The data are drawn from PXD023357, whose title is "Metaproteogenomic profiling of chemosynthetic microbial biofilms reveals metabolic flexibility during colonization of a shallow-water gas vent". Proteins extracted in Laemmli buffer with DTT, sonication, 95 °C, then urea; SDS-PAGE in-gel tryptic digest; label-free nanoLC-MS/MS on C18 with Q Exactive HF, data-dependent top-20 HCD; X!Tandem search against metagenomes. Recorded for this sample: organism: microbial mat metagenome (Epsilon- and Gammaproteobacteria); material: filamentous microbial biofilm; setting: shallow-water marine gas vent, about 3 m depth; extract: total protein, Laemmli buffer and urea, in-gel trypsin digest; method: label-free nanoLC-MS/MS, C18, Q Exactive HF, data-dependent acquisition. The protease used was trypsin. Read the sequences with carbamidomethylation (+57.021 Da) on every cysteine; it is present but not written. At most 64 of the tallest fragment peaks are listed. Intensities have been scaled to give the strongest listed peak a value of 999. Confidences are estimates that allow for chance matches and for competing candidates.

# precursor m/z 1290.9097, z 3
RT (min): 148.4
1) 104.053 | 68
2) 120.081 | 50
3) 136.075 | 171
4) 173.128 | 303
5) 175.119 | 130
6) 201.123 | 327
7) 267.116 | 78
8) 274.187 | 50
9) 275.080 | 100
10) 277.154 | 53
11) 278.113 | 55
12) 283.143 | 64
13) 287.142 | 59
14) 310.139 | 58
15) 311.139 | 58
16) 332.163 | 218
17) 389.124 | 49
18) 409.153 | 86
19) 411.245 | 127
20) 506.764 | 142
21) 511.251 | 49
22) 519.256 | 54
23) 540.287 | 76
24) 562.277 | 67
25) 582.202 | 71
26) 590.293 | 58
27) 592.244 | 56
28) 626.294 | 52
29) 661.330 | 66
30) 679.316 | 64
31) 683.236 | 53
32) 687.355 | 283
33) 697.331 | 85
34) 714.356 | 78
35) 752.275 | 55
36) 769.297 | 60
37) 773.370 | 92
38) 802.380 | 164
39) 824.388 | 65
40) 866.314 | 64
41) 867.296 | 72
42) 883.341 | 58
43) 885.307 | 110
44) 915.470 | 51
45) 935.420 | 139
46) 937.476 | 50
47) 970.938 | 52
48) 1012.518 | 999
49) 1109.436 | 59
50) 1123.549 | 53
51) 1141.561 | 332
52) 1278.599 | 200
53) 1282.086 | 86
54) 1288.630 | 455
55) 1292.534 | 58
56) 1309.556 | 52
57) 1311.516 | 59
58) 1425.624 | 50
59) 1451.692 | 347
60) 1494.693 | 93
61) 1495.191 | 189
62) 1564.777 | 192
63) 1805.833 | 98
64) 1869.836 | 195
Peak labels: [(175.119, "y1 +R"), (274.187, "y2 +V"), (411.245, "y3 +H"), (540.287, "y4 +E"), (687.355, "y5 +F"), (802.380, "y6 +D"), (915.470, "y7 +I"), (1012.518, "y8 +P"), (506.764, "y8++"), (1141.561, "y9 +E"), (1288.630, "y10 +F"), (1451.692, "y11 +Y"), (1564.777, "y12 +L"), (1494.693, "y25++"), (201.123, "b2 +SI"), (332.163, "b3 +M"), (769.297, "b6 +YNC"), (883.341, "b7 +N"), (1109.436, "b9 +PE"), (1309.556, "b11 +TV"), (1123.549, "y9-H2O"), (562.277, "y9-H2O++"), (592.244, "b5-NH3"), (752.275, "b6-NH3"), (866.314, "b7-NH3"), (1292.534, "b11-NH3"), (173.128, "a2"), (275.080, "NC internal"), (277.154, "LY internal"), (278.113, "YN internal"), (283.143, "YF-CO internal"), (311.139, "YF internal"), (389.124, "NCN internal"), (409.153, "MYN internal"), (104.053, "M immonium"), (120.081, "F immonium"), (136.075, "Y immonium"), (1495.191, "y25++ 13C")]
Suggested sequence: SIMYNCNPETVSTDYDTSDILYFEPIDFEHVR (confidence 99%)
Mods: only the fixed ones | Formula: C171H248N40O59S2 | Theoretical neutral mass: 3869.7077 Da | Intensity explained: 74% | Bond coverage: 18 of 31 | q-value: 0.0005 | Neutral mass: 3869.707 Da